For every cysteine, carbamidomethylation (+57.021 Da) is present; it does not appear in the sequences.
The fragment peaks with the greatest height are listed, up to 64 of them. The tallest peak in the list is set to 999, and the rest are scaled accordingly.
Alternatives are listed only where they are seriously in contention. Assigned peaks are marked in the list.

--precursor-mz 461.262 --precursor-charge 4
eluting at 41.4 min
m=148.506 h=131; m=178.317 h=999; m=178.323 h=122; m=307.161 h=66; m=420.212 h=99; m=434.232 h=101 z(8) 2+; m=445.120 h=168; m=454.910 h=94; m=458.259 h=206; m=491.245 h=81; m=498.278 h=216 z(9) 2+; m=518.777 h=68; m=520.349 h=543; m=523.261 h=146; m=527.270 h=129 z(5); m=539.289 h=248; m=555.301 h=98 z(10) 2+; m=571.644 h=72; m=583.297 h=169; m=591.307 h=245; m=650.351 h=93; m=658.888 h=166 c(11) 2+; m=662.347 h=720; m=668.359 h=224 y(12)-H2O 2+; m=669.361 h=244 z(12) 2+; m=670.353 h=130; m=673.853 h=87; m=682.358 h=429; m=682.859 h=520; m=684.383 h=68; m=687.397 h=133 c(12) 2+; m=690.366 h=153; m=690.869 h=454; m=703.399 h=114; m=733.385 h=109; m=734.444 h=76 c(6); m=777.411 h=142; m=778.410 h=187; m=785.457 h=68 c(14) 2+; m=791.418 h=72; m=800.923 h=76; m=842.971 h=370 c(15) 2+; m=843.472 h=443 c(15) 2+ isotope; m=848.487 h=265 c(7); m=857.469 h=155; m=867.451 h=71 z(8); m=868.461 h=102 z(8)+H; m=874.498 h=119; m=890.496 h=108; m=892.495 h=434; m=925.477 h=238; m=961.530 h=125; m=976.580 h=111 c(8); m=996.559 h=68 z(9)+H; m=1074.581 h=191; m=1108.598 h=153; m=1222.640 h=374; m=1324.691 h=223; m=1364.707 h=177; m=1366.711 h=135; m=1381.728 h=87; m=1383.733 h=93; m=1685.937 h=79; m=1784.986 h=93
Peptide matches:
- VIIYEVNKRPSGVPDR - very high, 99%
PTMs: none | Calculated monoisotopic mass: 1841.0159 Da | Intensity explained: 23% | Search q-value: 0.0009 | Protein match: Immunoglobulin lambda-1 light chain (P0DOX8) | Species: Homo sapiens | Residues the ladder does not order: V1-Y4, E5-V6, R9-S11, V13-P14

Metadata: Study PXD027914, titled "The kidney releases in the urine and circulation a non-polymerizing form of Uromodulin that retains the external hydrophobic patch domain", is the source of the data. The sample under study is from Homo sapiens. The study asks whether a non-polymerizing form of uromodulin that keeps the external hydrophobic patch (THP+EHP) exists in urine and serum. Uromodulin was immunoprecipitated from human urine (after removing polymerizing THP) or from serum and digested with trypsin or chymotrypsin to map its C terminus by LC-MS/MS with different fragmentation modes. The sample: method: Orbitrap Fusion Lumos, trypsin digest, EThcD. The protease used was trypsin. Dissociation method: EThcD.